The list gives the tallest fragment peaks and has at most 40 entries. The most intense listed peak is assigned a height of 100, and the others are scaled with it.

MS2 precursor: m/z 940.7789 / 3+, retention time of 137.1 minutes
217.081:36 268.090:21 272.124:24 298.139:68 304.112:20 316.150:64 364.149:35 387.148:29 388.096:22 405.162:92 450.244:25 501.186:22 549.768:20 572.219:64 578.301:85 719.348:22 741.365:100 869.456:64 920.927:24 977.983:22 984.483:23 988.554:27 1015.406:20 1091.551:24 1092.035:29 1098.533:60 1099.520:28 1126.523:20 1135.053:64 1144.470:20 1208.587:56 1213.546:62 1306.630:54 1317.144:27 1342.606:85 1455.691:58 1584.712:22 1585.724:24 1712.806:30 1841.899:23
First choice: TSTDFSEVIKQELEDNDKYQQFR [secure]
Modified residues: none; Molecular formula: C122H186N32O45; Calculated mass: 2819.3250 Da; Bond coverage: 15 of 22; From protein: Ankyrin-2 (Ank2, Q8C8R3); Residues: 2095-2117; Species: Mus musculus; Observed mass: 2819.315 Da; Order taken from the database: T1-D4, E7-I9, Q21-R23
Ion assignments: [(450.244, "y3+"), (578.301, "y4+"), (741.365, "y5+"), (869.456, "y6+"), (984.483, "y7+"), (1098.533, "y8+"), (549.768, "y8++"), (1213.546, "y9+"), (1342.606, "y10+"), (1455.691, "y11+"), (1584.712, "y12+"), (1712.806, "y13+"), (920.927, "y14++"), (1091.551, "y17++"), (1135.053, "y18++"), (1208.587, "y19++"), (405.162, "b4+"), (719.348, "y11-H2O++"), (1126.523, "y18-NH3++"), (272.124, "b3-H2O+"), (387.148, "b4-H2O+"), (217.081, "int TD"), (298.139, "int SEV-H2O"), (304.112, "int STD"), (316.150, "int SEV"), (364.149, "int TDF"), (1585.724, "y12+ M+1")]

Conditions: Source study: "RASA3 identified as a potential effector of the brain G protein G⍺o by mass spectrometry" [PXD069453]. The material is from Mus musculus. Conditions of this sample: material: whole brain lysate immunoprecipitate; treatment: anti-Gαo IP, GTPγS; dose: 100 µM nucleotide; extract: gel plug in-gel tryptic digest. The sample was digested using trypsin. Data were collected with HCD fragmentation on Q Exactive Plus.